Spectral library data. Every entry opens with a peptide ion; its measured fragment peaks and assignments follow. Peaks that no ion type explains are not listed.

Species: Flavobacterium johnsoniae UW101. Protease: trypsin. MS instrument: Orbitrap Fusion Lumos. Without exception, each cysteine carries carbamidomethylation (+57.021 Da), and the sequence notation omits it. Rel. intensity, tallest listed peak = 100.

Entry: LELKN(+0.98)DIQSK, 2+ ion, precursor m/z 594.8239
129.101 [85] [y1-H2O],
130.085 [26] [y1-NH3],
147.112 [42] [y1],
215.138 [100] [a2],
225.122 [10] [b2-H2O],
234.143 [31] [y2],
243.133 [84] [b2],
345.175 [13] [y3-NH3],
362.202 [11] [y3],
417.220 [17] [y7²⁺],
472.239 [9] [internal LKN(+0.98)D],
473.762 [31] [y8²⁺],
475.285 [15] [y4],
529.279 [24] [y9-H2O²⁺],
590.310 [11] [y5],
705.338 [53] [y6],
714.365 [11] [b6],
827.442 [7] [b7],
833.436 [31] [y7]
Certainty: 0.99

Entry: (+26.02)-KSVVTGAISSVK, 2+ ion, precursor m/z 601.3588
127.122 [38] [a1],
129.101 [99] [y1-H2O],
130.085 [32] [y1-NH3],
147.112 [59] [y1],
155.117 [62] [b1],
201.123 [19] [internal VT],
242.148 [21] [b2],
246.180 [37] [y2],
333.210 [23] [y3],
391.742 [18] [b8²⁺],
420.243 [20] [y4],
440.284 [27] [b4],
592.353 [33] [prec-H2O²⁺],
592.846 [100] [prec-NH3²⁺],
652.363 [36] [b7-NH3],
661.386 [27] [y7],
669.389 [59] [b7],
762.428 [89] [y8],
782.477 [17] [b8],
851.492 [16] [b9-H2O],
861.499 [63] [y9],
938.523 [29] [b10-H2O],
960.567 [45] [y10],
1047.600 [57] [y11]
Certainty: 0.90